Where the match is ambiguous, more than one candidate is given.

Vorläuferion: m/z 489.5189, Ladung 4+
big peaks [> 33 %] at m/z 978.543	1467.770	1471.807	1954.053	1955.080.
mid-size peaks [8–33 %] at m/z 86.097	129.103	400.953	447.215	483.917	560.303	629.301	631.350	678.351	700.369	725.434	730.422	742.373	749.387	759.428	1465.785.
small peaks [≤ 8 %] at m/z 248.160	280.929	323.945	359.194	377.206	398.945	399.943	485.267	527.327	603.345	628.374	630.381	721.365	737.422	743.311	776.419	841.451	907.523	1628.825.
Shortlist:
* VVKVYQNPHTGELIETK	highly likely
Elemental formula: C88H143N23O27 | Precursor error: -3.0 ppm | Backbone bonds with an ion: 4 of 16 | Precursor neutral mass: 1954.046 Da
Peak identities:
- imm. L/I, 86.097
- y1-H2O, 129.103
- y2, 248.160
- y3-H2O, 359.194
- y3, 377.206
- precursor-NH3++++, 485.267
- b13, 1465.785
- y14, 1628.825

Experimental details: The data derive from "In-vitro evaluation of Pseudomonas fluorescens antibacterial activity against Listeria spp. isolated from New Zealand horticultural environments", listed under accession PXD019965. In terms of species, the sample is from Pseudomonas fluorescens. The proteins underwent trypsin digestion. Spectrometer: TripleTOF 6600.